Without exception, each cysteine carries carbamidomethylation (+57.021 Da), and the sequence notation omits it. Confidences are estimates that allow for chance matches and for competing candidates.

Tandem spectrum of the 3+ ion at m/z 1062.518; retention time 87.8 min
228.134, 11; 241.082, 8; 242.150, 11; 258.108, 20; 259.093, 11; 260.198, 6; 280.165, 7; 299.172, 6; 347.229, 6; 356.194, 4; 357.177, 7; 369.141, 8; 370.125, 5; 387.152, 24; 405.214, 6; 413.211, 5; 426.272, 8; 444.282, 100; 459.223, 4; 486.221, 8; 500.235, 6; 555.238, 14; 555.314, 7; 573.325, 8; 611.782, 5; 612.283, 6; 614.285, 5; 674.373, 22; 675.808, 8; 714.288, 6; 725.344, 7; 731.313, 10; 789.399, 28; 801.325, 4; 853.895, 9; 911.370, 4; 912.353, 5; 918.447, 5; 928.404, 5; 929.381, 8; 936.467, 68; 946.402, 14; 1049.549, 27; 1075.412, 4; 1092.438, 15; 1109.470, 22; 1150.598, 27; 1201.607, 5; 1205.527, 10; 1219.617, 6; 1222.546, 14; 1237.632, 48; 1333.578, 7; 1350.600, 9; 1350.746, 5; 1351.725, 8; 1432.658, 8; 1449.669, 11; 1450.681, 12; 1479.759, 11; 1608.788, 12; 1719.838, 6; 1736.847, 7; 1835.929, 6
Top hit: AINNGNM(+15.99)SQYLQVQEELSTLFDTEPSLK
Confidence: secure
Modifications: oxidation on M7
Chemical formula: C137H217N35O50S
Calculated monoisotopic mass: 3184.5234 Da
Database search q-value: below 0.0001
Source protein: Proteasome regulatory subunit, putative (EHI_103850, C4LVM7)
Taxon: Entamoeba histolytica
Residues the ladder does not order: A1-N3, G5-M7, S8-Q9, E16-L17, L27-K28
What each peak is: internal IN = 228.134, internal EE-H2O = 241.082, internal LQ = 242.150, internal QE = 258.108, internal EE = 259.093, y2 = 260.198, b3 = 299.172, y3 = 347.229, internal QVQ = 356.194, internal VQE = 357.177, internal QEE-H2O = 369.141, internal QEE = 387.152, internal QYL = 405.214, b4 = 413.211, y4-H2O = 426.272, y4 = 444.282, internal VQEE = 486.221, internal QEEL = 500.235, y5-H2O = 555.314, y5 = 573.325, y6 = 674.373, b7-NH3 = 714.288, b7 = 731.313, y7 = 789.399, b8-NH3 = 801.325, y8-H2O = 918.447, b9-H2O = 928.404, b9-NH3 = 929.381, y8 = 936.467, b9 = 946.402, y9 = 1049.549, b10-NH3 = 1092.438, b10 = 1109.470, y10 = 1150.598, b11-NH3 = 1205.527, y11-H2O = 1219.617, b11 = 1222.546, y11 = 1237.632, b12-NH3 = 1333.578, b12 = 1350.600, b13-NH3 = 1432.658, b13 = 1449.669, b13 13C = 1450.681, y13 = 1479.759, y14 = 1608.788, y15-NH3 = 1719.838, y15 = 1736.847, y16 = 1835.929

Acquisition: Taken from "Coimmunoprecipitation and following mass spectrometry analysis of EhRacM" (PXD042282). The sample was obtained from Entamoeba histolytica HM-1:IMSS. The study asks which proteins bind the Rho small GTPase EhRacM, a negative regulator of macropinocytosis in Entamoeba histolytica. HA-tagged EhRacM and an empty HA vector (mock) were expressed in trophozoites, crosslinked, and immunoprecipitated with anti-HA. Three independent co-IP pairs were analysed by shotgun proteomics. The sample: strain: HM-1:IMSS; material: trophozoites; genotype: HA-EhRacM overexpression; treatment: DSP crosslinking; medium: BIS medium; extract: anti-HA co-immunoprecipitation eluate. Proteolysis was carried out with trypsin. MS instrument: Orbitrap Fusion Lumos.